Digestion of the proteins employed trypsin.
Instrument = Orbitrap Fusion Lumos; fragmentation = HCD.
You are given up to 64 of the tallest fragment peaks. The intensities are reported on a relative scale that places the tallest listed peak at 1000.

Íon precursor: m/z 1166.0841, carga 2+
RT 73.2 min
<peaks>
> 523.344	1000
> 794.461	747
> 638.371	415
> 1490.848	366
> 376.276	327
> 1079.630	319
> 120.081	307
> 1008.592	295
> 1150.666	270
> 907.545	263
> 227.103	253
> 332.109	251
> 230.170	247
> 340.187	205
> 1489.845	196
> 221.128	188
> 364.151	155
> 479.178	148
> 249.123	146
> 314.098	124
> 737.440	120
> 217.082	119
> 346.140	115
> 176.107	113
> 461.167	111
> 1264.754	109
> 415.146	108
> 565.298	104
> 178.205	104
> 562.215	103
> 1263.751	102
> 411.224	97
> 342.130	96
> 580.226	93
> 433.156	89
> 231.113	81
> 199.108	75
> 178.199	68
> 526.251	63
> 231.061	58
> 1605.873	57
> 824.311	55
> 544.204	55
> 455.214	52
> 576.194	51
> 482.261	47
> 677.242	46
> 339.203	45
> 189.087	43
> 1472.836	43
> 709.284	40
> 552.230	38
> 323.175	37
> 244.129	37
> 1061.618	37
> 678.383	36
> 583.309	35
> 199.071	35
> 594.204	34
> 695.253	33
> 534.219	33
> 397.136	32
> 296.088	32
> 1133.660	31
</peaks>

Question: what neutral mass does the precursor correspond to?
2330.154 Da [(m/z − 1.00728) × 2].

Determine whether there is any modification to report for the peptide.
Yes, the following: a TMT 6/10/11-plex tag on K19.

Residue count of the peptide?
19 residues long.

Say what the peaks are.
mz,ion
120.081,imm. F
189.087,int. TD-CO
199.071,int. TD-H2O
199.108,int. PE-CO
217.082,int. TD
221.128,a2
227.103,int. PE
230.170,tag ion
231.061,int. DD
231.113,b2-H2O
244.129,int. AAT
249.123,b2
314.098,int. TDD-H2O
332.109,int. TDD
340.187,int. PEL
342.130,int. DPE
346.140,b3-H2O
364.151,b3
376.276,y1
411.224,int. PELA
433.156,int. TDDT
455.214,int. DPEL
461.167,b4-H2O
479.178,b4
482.261,int. PELAA
523.344,y2
552.230,a5
562.215,b5-H2O
580.226,b5
583.309,int. PELAAT
638.371,y3
709.284,b6-H2O
737.440,y4
794.461,y5
824.311,b7-H2O
907.545,y6
1008.592,y7
1061.618,y8-H2O
1079.630,y8
1150.666,y9
1263.751,y10
1264.754,y10 isotope
1489.845,y12

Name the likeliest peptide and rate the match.
FTDDTFDPELAATIGVDFK[TMT6plex] [99%]